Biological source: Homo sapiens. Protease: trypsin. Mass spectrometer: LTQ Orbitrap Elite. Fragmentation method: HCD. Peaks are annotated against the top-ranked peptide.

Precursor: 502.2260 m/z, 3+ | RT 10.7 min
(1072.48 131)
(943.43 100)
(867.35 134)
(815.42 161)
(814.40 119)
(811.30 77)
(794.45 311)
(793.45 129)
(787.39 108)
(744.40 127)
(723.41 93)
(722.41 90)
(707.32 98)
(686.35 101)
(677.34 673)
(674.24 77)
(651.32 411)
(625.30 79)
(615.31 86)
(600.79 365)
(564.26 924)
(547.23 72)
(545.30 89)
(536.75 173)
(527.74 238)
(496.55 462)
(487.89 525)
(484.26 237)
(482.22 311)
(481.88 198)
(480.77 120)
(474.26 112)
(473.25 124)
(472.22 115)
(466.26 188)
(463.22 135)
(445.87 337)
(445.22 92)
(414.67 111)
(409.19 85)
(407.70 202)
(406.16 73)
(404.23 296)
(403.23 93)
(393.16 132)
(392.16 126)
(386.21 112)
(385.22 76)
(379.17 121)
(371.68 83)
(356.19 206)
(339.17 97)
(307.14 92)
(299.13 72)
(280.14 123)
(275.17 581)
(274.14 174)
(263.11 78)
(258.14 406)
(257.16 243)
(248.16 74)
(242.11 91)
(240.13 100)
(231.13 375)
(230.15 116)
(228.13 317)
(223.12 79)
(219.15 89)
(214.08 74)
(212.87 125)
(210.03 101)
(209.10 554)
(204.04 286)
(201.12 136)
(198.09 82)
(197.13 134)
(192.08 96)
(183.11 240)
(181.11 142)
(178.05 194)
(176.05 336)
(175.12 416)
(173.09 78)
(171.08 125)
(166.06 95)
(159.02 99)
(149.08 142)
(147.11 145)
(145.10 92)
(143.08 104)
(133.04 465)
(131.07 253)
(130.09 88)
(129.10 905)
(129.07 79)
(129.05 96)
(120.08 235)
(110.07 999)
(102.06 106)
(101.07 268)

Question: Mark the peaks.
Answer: 175.12 = y1, 404.23 = y3, 564.26 = y4, 677.34 = y5, 339.17 = y5 2+, 814.40 = y6, 407.70 = y6 2+, 943.43 = y7, 472.22 = y7 2+, 1072.48 = y8, 536.75 = y8 2+, 600.79 = y9 2+, 651.32 = y10 2+, 204.04 = b1, 414.67 = b6 2+, 547.23 = y4-NH3, 463.22 = y7-H2O 2+, 527.74 = y8-H2O 2+, 811.30 = b6-NH3, 406.16 = b6-NH3 2+, 176.05 = a1, 496.55 = p-NH3 3+, 101.07 = imm. Q, 102.06 = imm. E, 110.07 = imm. H, 133.04 = imm. C(cam)

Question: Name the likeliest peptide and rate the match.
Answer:
- [+43.0058]-C[+57.0215]TKEEHLC[+57.0215]TQR, probable

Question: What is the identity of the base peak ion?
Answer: m/z 110.07 is imm. H: the immonium ion of histidine.

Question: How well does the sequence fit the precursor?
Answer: From the calculated m/z, 502.2259, an error of +0.2 ppm follows.